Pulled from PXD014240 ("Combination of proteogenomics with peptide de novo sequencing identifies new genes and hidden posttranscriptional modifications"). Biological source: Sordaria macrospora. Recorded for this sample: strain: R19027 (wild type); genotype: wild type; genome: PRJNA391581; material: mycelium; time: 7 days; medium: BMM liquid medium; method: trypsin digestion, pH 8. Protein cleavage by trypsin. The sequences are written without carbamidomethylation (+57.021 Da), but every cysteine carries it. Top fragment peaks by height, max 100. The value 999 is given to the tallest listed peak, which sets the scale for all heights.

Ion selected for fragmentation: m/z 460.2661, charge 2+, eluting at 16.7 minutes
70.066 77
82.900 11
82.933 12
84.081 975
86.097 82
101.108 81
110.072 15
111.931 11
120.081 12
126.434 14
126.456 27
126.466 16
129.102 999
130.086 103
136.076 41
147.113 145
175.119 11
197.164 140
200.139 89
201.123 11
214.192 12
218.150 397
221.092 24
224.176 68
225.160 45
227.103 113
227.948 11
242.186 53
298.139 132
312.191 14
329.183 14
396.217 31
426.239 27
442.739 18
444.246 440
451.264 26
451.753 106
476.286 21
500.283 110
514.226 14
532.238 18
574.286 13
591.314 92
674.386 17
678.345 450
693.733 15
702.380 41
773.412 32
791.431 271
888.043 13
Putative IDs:
- KLSFPEAK (confidence 99%)
Modifications: none
Formula: C43H70N10O12
Bond coverage: 6 of 7
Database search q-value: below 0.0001
Taxon: Sordaria macrospora
Fragment ions:
70.066 imm P
84.081 imm K-NH3
86.097 imm L/I
101.108 a_1
120.081 imm F
129.102 y_1-H2O
130.086 y_1-NH3
147.113 y_1
200.139 y_2-H2O
201.123 y_2-NH3
214.192 a_2
218.150 y_2
224.176 b_2-H2O
225.160 b_2-NH3
227.103 internal PE
242.186 b_2
298.139 internal PEA
312.191 b_3-NH3
329.183 y_3-H2O
396.217 y_7++
426.239 y_4-H2O
444.246 y_4
451.264 p-H2O++
451.753 p-NH3++
476.286 b_4
574.286 y_5-NH3
591.314 y_5
674.386 a_6
678.345 y_6
702.380 b_6
773.412 b_7
791.431 y_7